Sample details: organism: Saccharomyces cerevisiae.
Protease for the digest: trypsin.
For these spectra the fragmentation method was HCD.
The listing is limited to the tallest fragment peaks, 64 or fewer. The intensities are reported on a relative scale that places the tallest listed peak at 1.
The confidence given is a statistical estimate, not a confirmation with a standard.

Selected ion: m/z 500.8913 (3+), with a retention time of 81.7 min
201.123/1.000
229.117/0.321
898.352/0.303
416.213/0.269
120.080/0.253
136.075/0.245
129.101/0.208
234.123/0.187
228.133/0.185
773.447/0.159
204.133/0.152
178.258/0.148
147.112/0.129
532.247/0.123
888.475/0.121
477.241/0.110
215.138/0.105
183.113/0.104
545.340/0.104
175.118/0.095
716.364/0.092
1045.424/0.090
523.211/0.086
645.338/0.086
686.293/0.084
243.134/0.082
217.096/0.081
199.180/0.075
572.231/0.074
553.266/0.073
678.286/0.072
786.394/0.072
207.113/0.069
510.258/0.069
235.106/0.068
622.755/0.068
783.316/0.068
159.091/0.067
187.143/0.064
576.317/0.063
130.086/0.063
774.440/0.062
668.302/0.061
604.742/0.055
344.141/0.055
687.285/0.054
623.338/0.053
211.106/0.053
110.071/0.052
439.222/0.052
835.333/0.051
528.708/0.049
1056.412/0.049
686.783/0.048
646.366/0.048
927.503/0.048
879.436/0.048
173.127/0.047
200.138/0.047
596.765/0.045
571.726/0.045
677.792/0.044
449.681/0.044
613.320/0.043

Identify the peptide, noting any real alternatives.
DLLNFN(+0.98)DDHPDGK [98%]

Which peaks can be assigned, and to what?
imm. H 110.071; imm. F 120.080; y1-18 129.101; y1-17 130.086; y1 147.112; internal LN-28 200.138; a2 201.123; y2 204.133; b2-18 211.106; internal LN 228.133; b2 229.117; y4 416.213; b4-17 439.222; y8(2+) 449.681; y9(2+) 523.211; y5 553.266; y10-17(2+) 571.726; y6 668.302; b12(2+) 677.792; y7 783.316; y8 898.352; y9 1045.424

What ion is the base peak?
The signal at m/z 201.123 is annotated a2: the first 2 residues (DL), charge 1+, minus CO.

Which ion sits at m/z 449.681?
What appears at m/z 449.681 is y8(2+), namely the last 8 residues (NDDHPDGK), charge 2+.